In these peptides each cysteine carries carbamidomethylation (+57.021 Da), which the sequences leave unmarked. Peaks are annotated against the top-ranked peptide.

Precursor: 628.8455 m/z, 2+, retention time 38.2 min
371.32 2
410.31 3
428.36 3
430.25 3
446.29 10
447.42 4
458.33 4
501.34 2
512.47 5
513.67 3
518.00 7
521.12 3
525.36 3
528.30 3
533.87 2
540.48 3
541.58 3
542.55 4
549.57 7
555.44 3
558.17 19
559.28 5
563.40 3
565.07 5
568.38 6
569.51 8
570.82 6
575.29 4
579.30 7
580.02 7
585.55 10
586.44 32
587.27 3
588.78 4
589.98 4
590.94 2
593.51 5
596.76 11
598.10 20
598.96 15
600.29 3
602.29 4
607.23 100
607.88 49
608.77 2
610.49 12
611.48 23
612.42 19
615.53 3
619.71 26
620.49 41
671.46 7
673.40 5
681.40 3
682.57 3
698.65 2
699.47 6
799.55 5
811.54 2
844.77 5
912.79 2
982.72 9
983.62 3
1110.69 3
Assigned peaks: 558.17 (y5), 799.55 (y7), 458.33 (b4), 586.44 (b5), 699.47 (b6), 982.72 (b9), 1110.69 (b10), 568.38 (b5-H2O), 681.40 (b6-H2O), 430.25 (a4), 619.71 (prec-H2O^2), 559.28 (y5+i), 587.27 (b5+i), 983.62 (b9+i)
Putative peptide: TDQLKLPADQK (prob. 99%)
Modified residues: none
Chemical formula: C54H93N15O19
Calculated monoisotopic mass: 1255.6772 Da
Precursor mass error: -0.6 ppm
Matched intensity: 22%
From protein: Uncharacterized protein YtxK (ytxK, P37876)
Location: 44-54
Taxon: Bacillus subtilis
Neutral mass: 1255.676 Da
Order not fixed by the main ion series: T1-L4, P7-D9

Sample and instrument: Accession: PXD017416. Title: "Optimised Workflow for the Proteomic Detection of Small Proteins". Derived from Bacillus subtilis subsp. subtilis str. 168. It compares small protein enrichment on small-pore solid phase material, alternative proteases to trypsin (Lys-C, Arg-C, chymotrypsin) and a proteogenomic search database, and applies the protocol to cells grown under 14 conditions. Experimental condition: strain: 168 trp+; material: cells; extract: Lys-C digest; method: LTQ Orbitrap Elite, CID. Proteolysis was carried out with trypsin. Frag. method: CID. Fragments were measured at unit resolution, so match them within 0.5 m/z.